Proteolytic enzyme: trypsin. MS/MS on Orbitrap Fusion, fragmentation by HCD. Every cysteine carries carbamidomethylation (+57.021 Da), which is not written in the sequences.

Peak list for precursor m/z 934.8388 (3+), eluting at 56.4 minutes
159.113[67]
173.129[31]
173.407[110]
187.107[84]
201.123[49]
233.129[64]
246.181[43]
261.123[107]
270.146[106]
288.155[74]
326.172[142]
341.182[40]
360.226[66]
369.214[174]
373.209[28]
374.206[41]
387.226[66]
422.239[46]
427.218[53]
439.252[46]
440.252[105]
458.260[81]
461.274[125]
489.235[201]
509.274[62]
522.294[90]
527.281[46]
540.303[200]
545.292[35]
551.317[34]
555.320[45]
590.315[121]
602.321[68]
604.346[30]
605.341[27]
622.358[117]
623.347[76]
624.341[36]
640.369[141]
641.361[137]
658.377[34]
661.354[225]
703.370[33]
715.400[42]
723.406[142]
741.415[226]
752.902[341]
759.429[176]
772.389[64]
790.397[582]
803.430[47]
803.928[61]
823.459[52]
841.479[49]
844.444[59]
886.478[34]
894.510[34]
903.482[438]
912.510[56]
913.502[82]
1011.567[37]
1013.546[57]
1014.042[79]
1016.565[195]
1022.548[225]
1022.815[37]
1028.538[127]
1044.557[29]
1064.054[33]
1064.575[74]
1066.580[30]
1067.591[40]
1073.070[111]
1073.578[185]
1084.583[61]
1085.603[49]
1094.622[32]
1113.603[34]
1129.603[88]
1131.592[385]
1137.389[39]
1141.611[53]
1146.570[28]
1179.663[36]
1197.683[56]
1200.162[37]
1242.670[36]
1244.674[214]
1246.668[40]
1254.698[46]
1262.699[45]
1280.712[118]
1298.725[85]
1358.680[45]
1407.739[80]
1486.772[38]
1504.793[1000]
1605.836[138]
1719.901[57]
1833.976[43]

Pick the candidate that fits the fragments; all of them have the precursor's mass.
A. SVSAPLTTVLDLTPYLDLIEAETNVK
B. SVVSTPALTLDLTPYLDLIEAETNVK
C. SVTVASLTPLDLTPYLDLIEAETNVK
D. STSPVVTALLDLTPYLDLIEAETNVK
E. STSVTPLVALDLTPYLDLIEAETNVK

It's C: SVTVASLTPLDLTPYLDLIEAETNVK.

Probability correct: 0.99
Fragment matches: a2 at 159.113 | int. VT-CO at 173.129 | b2 at 187.107 | int. VT at 201.123 | int. PY-CO at 233.129 | y2 at 246.181 | int. PY at 261.123 | b3-H2O at 270.146 | b3 at 288.155 | int. PLD at 326.172 | y3 at 360.226 | b4-H2O at 369.214 | int. ASLT at 373.209 | int. PYL at 374.206 | b4 at 387.226 | int. TPLD at 427.218 | b5-H2O at 440.252 | b5 at 458.260 | y4 at 461.274 | int. PYLD at 489.235 | b6-H2O at 527.281 | int. PLDLT at 540.303 | b6 at 545.292 | y5 at 590.315 | int. PYLDL at 602.321 | b7-H2O at 640.369 | b7 at 658.377 | y6 at 661.354 | int. PYLDLI at 715.400 | b8-H2O at 741.415 | y13^2+ at 752.902 | b8 at 759.429 | y7-H2O at 772.389 | y7 at 790.397 | y14^2+ at 803.430 | y14^2+ isotope at 803.928 | y8 at 903.482 | y18-H2O^2+ at 1013.546 | y18-NH3^2+ at 1014.042 | y9 at 1016.565 | y18^2+ at 1022.548 | y19-H2O^2+ at 1064.054 | y19-NH3^2+ at 1064.575 | b11-H2O at 1066.580 | b11-H2O isotope at 1067.591 | y19^2+ at 1073.070 | y19^2+ isotope at 1073.578 | b11 at 1084.583 | y20^2+ at 1129.603 | y10 at 1131.592 | b12-H2O at 1179.663 | b12 at 1197.683 | y11 at 1244.674 | b13-H2O at 1280.712 | b13 at 1298.725 | y12 at 1407.739 | y13-H2O at 1486.772 | y13 at 1504.793 | y14 at 1605.836 | y16 at 1833.976